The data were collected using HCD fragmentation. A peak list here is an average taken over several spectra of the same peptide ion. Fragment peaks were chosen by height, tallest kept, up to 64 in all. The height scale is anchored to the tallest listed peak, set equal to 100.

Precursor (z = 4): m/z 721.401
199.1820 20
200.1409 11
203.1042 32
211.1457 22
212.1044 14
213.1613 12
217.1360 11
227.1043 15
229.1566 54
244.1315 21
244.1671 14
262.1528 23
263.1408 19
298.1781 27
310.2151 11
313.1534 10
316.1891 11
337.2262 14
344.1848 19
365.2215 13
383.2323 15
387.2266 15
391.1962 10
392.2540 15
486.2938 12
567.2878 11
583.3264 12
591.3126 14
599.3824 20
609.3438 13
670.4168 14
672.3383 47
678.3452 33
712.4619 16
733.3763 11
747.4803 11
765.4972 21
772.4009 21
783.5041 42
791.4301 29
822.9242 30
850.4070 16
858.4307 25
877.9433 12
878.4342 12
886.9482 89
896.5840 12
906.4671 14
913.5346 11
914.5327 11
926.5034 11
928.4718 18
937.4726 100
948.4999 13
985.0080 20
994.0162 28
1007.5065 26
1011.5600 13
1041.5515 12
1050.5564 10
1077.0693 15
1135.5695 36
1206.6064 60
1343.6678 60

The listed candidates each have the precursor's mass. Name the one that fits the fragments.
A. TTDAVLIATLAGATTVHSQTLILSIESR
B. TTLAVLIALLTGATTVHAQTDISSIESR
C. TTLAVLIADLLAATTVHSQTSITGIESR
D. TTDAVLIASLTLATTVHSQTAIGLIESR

TTLAVLIALLTGATTVHAQTDISSIESR, labeled B.

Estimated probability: 99%
Fragment matches:
  203.1042 b2
  213.1613 int VL
  244.1315 y4-NH3++
  262.1528 y2
  298.1781 b3-H2O
  316.1891 b3
  387.2266 b4
  391.1962 y3
  486.2938 b5
  591.3126 y5
  599.3824 b6
  672.3383 y12++
  678.3452 y6
  712.4619 b7
  765.4972 b8-H2O
  772.4009 y14++
  783.5041 b8
  791.4301 y7
  822.9242 y15++
  858.4307 y16++
  877.9433 y17-H2O++
  878.4342 y17-NH3++
  886.9482 y17++
  896.5840 b9
  906.4671 y8
  928.4718 y18-H2O++
  937.4726 y18++
  985.0080 y19-H2O++
  994.0162 y19++
  1007.5065 y9
  1041.5515 y20-H2O++
  1050.5564 y20++
  1077.0693 y21-H2O++
  1135.5695 y10
  1206.6064 y11
  1343.6678 y12